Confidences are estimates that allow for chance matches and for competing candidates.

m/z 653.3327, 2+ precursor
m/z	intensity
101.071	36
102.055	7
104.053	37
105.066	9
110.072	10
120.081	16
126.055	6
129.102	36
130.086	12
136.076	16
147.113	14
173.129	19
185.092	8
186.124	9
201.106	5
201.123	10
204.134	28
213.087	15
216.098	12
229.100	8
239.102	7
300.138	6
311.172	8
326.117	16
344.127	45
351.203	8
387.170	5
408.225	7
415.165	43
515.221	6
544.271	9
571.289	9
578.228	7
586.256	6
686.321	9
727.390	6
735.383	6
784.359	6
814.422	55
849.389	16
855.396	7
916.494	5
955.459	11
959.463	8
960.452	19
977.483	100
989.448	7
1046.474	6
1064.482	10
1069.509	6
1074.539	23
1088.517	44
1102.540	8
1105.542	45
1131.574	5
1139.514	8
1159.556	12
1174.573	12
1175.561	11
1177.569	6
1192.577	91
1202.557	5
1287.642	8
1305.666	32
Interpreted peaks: [(147.113, "y1"), (204.134, "y2"), (351.203, "y3"), (408.225, "y4"), (571.289, "y5"), (727.390, "y6"), (814.422, "y7"), (977.483, "y8"), (1105.542, "y9"), (1192.577, "y10"), (201.123, "b2"), (735.383, "b6"), (955.459, "b8"), (1102.540, "b9"), (1159.556, "b10"), (129.102, "y1-H2O"), (130.086, "y1-NH3"), (186.124, "y2-H2O"), (960.452, "y8-NH3"), (1088.517, "y9-NH3"), (544.271, "y9-H2O^2+"), (1174.573, "y10-H2O"), (311.172, "b3-H2O"), (173.129, "a2"), (1074.539, "a9"), (1305.666, "precursor"), (216.098, "int SQ"), (101.071, "immonium Q"), (120.081, "immonium F"), (136.076, "immonium Y")]
Best candidate: LSQYSRYGFGK (prob. 99%)
Mods: none
Monoisotopic mass: 1304.6513 Da
Mass error: -0.4 ppm
Intensity explained: 66%
Bonds covered: 10 of 10
From protein: Ameloblastin (AMBN, Q9NP70)
Location: 59-69
Precursor neutral mass: 1304.651 Da

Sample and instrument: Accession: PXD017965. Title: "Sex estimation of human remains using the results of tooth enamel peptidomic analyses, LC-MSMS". Sample origin: Homo sapiens. The study tests whether LC-MS/MS peptidomics of tooth enamel can estimate the sex of human remains by detecting X- and Y-chromosome amelogenin peptides. Teeth from 23 individuals of different archaeological age, preservation state and tooth generation (deciduous and permanent) were acid-etched and analysed. Two teeth were etched three times in succession; the others were etched once. Sample details: material: tooth enamel (archaeological remains). Data were acquired on peptides that had not been treated with a protease. MS/MS acquired on Q Exactive.